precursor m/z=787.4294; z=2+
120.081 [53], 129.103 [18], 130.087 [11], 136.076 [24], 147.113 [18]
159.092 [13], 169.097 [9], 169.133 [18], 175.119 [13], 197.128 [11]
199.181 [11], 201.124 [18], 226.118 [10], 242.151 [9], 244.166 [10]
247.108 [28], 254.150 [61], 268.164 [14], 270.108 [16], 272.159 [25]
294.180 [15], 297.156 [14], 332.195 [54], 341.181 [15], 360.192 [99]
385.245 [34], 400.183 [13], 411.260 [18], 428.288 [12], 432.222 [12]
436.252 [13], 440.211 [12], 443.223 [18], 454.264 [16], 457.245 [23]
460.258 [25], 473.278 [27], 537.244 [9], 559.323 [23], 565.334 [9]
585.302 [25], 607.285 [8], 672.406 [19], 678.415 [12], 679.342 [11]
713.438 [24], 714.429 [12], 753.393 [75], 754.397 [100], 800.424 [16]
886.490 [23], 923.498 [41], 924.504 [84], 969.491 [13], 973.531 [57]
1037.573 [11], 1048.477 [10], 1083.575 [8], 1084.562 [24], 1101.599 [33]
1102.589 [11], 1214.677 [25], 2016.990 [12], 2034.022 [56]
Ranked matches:
1. [Formyl]-FALLQSDVLVQGQK (prob. 85%)
Modifications: formylation on the N-terminus
Formula: C71H116N18O22
Precursor mass error: -4.4 ppm
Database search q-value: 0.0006
Protein: Fatty acid synthase subunit beta (SMACR_00840, A0A8S8ZKQ6)
Species: Sordaria macrospora
Measured neutral mass: 1572.844 Da
Order not shown by the fragments: F1-A2, D7-V8, G12-Q13
Peak annotations:
| m/z | ion |
|---|---|
| 120.081 | Imm-F |
| 129.103 | y1-H2O |
| 130.087 | y1-NH3 |
| 147.113 | y1 |
| 247.108 | b2 |
| 332.195 | y3 |
| 360.192 | b3 |
| 443.223 | y4-NH3 |
| 460.258 | y4 |
| 473.278 | b4 |
| 559.323 | y5 |
| 672.406 | y6 |
| 886.490 | y8 |
| 973.531 | y9 |
| 1083.575 | y10-H2O |
| 1084.562 | y10-NH3 |
| 1101.599 | y10 |
| 1214.677 | y11 |

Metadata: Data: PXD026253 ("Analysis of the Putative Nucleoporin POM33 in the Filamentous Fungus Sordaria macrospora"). Sample source (organism): Sordaria macrospora. Conditions of this sample: material: mycelium; medium: biomalt maize medium (BMM), liquid; time: 3 days growth; extract: anti-TagRFP-T pulldown, in-gel tryptic digest. Digestion was done with trypsin. Spectra from Q Exactive HF. Fragment peaks have been charge-reduced to 1+ wherever their charge could be determined.